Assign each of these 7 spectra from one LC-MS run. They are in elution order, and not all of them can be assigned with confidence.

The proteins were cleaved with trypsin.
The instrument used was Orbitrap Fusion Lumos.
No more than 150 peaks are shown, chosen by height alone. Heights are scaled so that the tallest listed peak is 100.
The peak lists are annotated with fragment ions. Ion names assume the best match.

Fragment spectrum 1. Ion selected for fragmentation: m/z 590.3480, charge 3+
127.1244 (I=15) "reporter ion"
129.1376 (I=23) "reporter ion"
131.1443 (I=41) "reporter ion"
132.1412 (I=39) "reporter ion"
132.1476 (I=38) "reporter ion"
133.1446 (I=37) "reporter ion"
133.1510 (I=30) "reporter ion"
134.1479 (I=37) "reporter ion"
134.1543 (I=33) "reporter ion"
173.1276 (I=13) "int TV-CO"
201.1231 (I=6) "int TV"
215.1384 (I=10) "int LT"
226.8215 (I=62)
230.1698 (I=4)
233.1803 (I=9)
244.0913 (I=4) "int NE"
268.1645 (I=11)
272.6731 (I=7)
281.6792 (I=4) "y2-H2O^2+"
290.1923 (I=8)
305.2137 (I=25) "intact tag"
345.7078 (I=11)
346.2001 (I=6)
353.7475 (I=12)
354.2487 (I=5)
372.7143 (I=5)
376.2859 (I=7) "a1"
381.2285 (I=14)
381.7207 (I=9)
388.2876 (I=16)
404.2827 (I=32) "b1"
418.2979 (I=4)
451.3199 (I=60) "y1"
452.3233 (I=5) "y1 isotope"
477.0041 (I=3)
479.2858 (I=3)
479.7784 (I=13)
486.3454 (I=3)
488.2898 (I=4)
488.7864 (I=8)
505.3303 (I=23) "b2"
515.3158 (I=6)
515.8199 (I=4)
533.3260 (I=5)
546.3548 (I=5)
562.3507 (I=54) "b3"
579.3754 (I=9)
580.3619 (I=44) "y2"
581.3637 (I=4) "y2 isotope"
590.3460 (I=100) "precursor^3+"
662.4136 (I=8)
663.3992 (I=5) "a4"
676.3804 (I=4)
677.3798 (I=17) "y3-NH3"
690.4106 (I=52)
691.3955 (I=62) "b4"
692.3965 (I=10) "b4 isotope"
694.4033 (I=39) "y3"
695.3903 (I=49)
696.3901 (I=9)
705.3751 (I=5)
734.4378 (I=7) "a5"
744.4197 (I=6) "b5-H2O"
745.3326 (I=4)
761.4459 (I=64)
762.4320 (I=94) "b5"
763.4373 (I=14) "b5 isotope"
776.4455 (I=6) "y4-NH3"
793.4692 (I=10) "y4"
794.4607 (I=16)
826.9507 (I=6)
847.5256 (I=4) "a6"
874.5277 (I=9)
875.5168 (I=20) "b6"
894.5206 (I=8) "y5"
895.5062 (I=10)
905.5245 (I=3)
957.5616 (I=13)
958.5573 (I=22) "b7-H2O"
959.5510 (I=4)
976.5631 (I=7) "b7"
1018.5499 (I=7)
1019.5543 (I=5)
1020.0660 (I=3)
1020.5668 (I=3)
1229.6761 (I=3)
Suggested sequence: [+304.2071]-VTGQ[+0.9840]ALTVNEK[+304.2071] (fair) or [+304.2071]-VTGQALTVN[+0.9840]EK[+304.2071] (speculative)

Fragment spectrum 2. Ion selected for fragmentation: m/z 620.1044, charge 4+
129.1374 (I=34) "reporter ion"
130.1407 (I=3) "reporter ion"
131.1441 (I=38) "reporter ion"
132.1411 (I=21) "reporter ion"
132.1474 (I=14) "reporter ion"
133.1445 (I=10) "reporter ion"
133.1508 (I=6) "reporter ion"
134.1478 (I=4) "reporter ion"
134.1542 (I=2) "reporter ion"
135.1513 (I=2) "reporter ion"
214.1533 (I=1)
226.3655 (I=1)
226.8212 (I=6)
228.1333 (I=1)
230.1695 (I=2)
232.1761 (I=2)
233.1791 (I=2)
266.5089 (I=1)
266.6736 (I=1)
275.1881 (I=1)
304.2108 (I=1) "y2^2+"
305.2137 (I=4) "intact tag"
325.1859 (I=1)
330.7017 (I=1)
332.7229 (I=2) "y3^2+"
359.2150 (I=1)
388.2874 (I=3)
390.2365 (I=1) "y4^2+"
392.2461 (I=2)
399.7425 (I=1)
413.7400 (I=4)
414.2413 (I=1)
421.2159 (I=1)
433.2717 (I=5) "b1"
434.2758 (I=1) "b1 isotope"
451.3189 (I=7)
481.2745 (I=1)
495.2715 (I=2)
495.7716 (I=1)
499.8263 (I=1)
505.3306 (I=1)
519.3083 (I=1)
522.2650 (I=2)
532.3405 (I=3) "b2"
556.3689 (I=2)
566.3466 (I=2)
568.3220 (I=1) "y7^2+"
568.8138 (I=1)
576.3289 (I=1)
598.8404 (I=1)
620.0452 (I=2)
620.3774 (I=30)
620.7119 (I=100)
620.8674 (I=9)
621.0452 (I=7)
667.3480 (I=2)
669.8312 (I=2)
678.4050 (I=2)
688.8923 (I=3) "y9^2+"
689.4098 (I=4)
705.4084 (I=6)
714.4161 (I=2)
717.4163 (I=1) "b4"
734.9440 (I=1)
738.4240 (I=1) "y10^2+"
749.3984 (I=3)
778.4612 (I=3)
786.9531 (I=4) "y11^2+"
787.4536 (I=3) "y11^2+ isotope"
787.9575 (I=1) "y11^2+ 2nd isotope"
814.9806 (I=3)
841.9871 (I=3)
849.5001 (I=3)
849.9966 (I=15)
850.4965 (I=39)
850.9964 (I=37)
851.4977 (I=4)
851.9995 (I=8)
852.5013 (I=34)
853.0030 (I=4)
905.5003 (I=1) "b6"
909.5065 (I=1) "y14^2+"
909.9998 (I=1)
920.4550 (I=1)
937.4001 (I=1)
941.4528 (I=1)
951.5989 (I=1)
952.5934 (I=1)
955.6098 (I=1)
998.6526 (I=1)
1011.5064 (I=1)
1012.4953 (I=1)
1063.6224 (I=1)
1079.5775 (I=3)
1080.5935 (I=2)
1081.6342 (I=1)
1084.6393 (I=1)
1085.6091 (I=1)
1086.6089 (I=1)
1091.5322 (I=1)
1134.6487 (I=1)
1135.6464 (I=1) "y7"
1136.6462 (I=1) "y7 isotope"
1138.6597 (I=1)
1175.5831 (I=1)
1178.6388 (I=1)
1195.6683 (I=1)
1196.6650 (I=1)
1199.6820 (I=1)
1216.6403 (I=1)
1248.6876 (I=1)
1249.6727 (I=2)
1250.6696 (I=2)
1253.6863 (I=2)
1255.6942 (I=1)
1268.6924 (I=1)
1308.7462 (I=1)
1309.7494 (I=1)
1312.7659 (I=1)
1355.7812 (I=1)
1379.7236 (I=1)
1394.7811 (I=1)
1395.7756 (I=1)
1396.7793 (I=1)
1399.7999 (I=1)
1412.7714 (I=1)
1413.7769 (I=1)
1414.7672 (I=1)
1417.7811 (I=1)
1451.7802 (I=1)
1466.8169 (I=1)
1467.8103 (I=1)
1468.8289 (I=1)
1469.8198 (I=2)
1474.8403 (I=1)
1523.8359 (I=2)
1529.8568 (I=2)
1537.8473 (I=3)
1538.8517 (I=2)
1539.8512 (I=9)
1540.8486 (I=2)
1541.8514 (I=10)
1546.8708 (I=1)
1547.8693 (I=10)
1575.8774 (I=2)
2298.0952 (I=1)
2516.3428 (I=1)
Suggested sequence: [+304.2071]-QVQGSTPVQLNLEN[+0.9840]GK[+304.2071]R (good)
Cleavages seen: 11 of 16
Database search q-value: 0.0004
Order not fixed by the main ion series: S5-T6, Q9-L10, N11-E13, K16-R17

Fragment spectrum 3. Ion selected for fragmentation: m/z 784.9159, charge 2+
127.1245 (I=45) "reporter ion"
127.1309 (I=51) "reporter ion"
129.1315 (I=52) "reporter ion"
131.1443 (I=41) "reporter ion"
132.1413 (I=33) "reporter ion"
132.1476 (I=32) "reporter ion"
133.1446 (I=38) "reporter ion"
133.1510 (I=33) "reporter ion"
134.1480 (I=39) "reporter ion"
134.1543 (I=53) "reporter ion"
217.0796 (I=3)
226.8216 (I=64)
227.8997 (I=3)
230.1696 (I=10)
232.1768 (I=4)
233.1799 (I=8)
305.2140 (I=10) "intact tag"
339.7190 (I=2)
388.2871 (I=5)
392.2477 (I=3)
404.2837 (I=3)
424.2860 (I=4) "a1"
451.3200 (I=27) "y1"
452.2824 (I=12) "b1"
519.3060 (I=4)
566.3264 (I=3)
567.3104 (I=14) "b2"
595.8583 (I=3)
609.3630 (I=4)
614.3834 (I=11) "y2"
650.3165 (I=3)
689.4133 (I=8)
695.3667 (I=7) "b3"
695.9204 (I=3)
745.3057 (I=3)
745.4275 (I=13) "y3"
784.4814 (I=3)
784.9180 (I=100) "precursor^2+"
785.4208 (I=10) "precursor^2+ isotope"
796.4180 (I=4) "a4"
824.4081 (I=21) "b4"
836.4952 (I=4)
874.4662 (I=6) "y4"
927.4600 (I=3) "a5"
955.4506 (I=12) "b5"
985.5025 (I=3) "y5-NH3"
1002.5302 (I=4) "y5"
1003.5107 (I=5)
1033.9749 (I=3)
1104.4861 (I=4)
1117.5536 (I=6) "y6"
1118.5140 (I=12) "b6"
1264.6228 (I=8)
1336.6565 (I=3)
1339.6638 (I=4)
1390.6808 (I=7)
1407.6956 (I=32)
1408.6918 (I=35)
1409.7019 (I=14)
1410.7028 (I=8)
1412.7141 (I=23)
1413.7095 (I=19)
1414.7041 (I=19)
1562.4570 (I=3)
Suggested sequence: [+304.2071]-FN[+0.9840]QEMYK[+304.2071] (fair) or [+304.2071]-FNQ[+0.9840]EMYK[+304.2071] (speculative)

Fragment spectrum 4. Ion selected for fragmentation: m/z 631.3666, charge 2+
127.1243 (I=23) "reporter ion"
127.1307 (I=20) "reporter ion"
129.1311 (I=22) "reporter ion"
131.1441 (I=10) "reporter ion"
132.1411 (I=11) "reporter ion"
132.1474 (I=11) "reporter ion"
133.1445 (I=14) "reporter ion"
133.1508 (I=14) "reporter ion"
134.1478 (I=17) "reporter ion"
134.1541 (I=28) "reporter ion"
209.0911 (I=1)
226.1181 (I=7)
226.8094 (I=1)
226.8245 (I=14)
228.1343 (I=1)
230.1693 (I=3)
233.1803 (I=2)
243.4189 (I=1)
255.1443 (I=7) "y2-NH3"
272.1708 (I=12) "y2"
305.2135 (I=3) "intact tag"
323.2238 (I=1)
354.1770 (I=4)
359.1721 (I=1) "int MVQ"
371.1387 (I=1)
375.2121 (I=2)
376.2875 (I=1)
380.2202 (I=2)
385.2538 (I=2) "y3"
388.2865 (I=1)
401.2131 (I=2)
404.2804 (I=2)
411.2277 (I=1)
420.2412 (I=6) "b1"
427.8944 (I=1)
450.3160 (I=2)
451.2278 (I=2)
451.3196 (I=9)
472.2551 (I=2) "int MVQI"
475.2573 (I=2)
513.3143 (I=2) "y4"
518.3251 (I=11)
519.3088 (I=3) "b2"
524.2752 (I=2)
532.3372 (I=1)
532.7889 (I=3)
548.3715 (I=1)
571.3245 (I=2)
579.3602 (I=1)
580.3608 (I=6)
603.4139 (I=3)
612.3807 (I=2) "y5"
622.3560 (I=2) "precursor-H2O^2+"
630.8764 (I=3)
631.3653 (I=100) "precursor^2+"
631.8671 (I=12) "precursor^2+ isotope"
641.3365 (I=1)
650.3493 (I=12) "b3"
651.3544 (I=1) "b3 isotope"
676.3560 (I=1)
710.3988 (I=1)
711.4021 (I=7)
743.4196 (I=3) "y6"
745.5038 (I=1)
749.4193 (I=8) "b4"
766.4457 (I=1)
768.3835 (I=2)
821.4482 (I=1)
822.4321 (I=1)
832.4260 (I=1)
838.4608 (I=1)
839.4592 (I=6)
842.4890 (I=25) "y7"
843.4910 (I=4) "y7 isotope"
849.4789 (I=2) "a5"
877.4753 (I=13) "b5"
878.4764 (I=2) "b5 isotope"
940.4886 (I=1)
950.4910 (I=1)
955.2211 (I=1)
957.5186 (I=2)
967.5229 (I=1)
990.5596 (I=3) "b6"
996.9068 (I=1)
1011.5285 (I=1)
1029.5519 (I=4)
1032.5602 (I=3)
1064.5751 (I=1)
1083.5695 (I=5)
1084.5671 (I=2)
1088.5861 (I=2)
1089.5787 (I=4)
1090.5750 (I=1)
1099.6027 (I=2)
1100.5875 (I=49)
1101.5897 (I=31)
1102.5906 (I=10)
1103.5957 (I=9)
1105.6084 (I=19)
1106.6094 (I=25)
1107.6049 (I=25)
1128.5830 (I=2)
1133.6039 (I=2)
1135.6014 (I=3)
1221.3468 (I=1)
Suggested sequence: [+304.2071]-DVMVQIPR (firm)
Cleavages seen: 6 of 7
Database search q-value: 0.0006
Order not fixed by the main ion series: P7-R8

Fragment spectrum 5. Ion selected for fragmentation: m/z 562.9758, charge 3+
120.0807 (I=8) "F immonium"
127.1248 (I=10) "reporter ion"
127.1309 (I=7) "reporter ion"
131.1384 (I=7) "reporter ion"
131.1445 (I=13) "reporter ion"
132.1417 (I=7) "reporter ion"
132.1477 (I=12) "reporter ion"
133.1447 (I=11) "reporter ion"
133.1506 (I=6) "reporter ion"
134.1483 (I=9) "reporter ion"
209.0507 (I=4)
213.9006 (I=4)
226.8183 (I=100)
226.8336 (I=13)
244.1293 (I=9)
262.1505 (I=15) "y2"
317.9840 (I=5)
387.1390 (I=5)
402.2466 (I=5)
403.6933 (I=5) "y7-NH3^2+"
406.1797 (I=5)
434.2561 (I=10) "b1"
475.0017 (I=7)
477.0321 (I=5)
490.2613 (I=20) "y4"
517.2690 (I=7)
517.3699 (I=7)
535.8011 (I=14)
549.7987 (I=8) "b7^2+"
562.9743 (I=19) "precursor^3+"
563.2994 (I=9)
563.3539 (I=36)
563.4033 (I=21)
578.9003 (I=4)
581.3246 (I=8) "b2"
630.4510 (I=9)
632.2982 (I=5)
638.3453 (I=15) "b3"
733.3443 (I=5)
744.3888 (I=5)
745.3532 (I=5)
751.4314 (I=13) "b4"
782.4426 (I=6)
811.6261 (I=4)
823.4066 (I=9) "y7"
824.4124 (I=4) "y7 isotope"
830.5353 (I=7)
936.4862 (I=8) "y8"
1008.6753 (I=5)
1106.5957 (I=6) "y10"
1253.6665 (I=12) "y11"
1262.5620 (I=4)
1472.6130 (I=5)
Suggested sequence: [+304.2071]-EFGLLD[-18.0106]HVVESR (tentative) or [+304.2071]-EFGLID[-18.0106]HVVESR (tentative)

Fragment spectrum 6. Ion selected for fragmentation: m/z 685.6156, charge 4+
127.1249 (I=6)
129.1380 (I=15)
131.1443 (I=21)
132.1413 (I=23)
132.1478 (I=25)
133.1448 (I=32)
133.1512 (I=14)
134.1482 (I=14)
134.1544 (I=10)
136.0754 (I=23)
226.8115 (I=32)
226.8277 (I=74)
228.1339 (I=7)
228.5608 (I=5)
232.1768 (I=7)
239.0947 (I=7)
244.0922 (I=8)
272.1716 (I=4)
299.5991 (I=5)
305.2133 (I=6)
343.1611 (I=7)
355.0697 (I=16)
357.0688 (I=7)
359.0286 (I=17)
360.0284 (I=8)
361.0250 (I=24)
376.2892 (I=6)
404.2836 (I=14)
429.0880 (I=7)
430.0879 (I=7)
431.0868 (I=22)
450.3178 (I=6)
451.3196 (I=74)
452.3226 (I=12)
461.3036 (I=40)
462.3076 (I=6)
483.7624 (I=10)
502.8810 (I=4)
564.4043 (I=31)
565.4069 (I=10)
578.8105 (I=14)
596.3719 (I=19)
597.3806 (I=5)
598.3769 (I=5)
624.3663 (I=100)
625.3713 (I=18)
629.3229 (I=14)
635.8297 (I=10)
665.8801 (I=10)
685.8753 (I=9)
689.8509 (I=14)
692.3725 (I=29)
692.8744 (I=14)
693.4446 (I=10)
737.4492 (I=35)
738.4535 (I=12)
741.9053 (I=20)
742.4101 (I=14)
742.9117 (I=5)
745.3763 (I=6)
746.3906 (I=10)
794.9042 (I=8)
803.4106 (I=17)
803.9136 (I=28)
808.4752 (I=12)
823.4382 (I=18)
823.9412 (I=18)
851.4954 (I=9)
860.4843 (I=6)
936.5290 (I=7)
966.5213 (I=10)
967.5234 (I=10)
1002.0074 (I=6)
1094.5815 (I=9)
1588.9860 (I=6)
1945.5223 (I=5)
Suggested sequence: unassigned

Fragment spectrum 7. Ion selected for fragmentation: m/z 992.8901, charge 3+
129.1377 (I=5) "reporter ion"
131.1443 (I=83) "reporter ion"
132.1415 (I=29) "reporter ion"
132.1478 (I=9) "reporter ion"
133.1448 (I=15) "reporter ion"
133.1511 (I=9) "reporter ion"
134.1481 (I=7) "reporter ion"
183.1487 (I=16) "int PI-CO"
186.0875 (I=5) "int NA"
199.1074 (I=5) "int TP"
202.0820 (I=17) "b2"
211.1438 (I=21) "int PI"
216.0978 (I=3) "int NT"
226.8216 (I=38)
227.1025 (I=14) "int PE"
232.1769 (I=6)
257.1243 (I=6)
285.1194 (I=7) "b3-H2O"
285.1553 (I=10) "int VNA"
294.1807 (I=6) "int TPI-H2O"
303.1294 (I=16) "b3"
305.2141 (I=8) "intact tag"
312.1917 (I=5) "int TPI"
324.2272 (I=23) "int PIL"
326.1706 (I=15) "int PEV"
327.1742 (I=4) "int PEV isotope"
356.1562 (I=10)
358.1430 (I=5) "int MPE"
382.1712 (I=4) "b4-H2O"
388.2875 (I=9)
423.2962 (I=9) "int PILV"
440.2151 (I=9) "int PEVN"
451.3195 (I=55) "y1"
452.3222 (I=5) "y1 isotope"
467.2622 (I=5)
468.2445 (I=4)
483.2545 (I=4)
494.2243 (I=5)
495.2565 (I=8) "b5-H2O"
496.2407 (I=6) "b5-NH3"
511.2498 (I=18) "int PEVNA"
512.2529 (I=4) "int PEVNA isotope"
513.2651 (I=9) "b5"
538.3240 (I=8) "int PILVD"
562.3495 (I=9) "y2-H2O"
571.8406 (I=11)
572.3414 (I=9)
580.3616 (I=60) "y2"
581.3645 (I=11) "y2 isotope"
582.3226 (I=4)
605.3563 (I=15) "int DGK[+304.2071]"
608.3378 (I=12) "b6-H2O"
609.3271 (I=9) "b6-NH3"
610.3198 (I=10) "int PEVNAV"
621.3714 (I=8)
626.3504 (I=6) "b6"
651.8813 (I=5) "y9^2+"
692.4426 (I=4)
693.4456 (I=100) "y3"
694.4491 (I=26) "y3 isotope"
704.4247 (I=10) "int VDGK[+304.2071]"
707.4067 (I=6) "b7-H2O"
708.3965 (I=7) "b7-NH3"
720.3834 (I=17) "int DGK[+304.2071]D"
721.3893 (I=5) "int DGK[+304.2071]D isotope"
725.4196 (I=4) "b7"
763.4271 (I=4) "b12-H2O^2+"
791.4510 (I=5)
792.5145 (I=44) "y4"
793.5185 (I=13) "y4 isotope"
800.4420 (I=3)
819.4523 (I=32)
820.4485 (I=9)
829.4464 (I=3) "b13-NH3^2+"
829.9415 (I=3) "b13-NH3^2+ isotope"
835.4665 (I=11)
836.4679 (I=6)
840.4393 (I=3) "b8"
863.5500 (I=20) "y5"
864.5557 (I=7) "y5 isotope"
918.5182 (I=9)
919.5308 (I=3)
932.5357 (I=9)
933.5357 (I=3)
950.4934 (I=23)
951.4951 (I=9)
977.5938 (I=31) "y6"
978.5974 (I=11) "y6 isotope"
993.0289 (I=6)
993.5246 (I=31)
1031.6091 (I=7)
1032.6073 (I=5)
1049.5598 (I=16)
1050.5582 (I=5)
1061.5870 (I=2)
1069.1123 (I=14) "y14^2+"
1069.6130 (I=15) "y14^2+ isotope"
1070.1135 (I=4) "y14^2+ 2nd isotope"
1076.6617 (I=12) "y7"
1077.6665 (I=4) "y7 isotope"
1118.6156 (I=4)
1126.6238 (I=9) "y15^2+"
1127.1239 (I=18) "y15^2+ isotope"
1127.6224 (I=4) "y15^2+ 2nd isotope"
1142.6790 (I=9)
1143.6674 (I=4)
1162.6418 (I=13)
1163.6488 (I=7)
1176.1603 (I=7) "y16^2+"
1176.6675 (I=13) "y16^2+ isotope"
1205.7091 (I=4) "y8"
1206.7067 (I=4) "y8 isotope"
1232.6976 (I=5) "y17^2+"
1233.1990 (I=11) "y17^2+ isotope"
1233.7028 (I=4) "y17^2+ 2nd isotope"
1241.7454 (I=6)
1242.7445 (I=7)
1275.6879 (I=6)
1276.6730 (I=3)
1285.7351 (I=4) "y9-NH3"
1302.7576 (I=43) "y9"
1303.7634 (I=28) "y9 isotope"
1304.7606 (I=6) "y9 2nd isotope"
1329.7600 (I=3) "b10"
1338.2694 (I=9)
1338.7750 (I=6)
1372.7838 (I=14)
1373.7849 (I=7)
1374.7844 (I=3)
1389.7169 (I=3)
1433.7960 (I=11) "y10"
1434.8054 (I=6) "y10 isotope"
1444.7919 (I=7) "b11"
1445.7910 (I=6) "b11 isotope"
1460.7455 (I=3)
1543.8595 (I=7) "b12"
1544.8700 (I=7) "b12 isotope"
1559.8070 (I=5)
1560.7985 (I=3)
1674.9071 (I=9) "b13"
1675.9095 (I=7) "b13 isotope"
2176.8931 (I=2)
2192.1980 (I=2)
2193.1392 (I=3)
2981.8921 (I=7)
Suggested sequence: SNTPILVDGK[+304.2071]DVMPEVNAVLEK[+304.2071] (tentative) or SNTPIIVDGK[+304.2071]DVMPEVNAVLEK[+304.2071] (tentative)